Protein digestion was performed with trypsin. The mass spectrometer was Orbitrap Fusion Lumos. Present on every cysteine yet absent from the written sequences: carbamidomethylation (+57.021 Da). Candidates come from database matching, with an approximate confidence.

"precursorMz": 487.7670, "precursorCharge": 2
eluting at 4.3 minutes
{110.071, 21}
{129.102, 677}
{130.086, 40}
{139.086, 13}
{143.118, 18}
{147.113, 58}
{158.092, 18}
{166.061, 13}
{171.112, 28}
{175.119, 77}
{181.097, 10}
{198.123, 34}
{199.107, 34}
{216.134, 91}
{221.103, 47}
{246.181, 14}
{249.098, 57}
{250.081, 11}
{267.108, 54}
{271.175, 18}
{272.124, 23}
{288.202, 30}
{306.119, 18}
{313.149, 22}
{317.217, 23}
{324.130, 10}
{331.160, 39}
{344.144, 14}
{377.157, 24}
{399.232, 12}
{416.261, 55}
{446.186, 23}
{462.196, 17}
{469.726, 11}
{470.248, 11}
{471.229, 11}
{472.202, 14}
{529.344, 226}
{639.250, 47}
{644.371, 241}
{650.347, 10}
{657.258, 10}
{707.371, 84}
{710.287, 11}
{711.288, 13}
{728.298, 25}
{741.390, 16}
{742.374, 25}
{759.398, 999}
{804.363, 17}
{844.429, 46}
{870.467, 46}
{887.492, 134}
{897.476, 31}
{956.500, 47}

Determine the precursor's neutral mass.
973.519 Da. Working: subtract the proton mass 1.00728 from the m/z, then multiply by 2.

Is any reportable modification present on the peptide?
No, nothing to report.

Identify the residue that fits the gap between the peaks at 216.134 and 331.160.
It works out to 115.026, which fits aspartate (D) (residue mass 115.027).

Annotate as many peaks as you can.
158.092 [y1-NH3], 175.119 [y1], 198.123 [b2-H2O], 199.107 [b2-NH3], 216.134 [b2], 271.175 [y2-NH3], 288.202 [y2], 313.149 [b3-H2O], 331.160 [b3], 344.144 [internal-DDL], 399.232 [y3-NH3], 416.261 [y3], 446.186 [b4], 472.202 [internal-DDLQ], 529.344 [y4], 644.371 [y5], 741.390 [y6-H2O], 742.374 [y6-NH3], 759.398 [y6], 870.467 [y7-NH3], 887.492 [y7]

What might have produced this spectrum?
SKDDLQLR
Probability: 99%